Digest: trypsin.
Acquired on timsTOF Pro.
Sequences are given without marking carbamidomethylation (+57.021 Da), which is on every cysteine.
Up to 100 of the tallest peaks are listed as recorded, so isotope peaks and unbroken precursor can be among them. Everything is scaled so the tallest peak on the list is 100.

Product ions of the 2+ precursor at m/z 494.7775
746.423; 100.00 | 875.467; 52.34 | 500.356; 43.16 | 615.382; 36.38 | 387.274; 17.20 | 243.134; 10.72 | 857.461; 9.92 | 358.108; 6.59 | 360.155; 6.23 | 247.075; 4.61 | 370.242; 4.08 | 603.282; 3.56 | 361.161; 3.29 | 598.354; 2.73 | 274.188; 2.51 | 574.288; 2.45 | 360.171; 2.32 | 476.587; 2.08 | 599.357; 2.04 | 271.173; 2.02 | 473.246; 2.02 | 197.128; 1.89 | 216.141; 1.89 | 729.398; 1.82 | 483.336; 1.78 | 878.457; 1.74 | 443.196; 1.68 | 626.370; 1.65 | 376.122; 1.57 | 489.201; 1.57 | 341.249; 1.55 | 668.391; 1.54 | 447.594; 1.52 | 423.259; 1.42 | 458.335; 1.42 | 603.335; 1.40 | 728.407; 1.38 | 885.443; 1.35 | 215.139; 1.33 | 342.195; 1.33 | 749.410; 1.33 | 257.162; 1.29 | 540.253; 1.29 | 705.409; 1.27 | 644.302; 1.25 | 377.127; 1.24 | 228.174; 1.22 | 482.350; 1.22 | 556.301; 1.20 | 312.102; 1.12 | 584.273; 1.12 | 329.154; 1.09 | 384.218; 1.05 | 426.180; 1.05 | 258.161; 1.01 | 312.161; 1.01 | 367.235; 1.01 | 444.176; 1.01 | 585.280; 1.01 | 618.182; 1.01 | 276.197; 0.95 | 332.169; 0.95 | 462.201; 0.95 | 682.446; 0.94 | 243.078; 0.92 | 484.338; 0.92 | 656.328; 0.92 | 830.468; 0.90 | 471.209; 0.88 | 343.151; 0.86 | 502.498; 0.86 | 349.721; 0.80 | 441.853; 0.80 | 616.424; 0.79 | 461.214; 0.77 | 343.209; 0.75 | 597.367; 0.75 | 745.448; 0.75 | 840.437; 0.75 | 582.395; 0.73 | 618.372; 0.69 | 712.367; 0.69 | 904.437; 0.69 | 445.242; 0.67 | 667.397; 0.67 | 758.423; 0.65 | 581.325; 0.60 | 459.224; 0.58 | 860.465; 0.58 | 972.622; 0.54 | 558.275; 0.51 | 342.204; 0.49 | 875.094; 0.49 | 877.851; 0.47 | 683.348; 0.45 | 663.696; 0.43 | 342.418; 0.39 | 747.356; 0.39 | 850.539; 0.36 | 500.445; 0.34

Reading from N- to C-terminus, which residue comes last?
Arginine, i.e. R.

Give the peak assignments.
y2+ 274.188, y3+ 387.274, y4+ 500.356, y5+ 615.382, y6+ 746.423, y7+ 875.467, b2+ 243.134, b4+ 489.201, y2-NH3+ 257.162, y3-NH3+ 370.242, y5-H2O+ 597.367, y5-NH3+ 598.354, y6-H2O+ 728.407, y6-NH3+ 729.398, y7-H2O+ 857.461, b5-H2O+ 584.273, a2+ 215.139, int MD 247.075, int DLL 342.204, int MDLL 473.246, y5-NH3+ 13C 599.357

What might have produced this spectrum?
#1 IEMDLLVR: 99%

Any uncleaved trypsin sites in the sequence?
No missed sites.

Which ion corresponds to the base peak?
The peak at m/z 746.423 is the ion y6+, which here means the last 6 residues (MDLLVR), charge 1+.

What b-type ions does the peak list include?
b2 and b4.

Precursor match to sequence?
The deviation from the calculated m/z of 494.7784 is -1.9 ppm.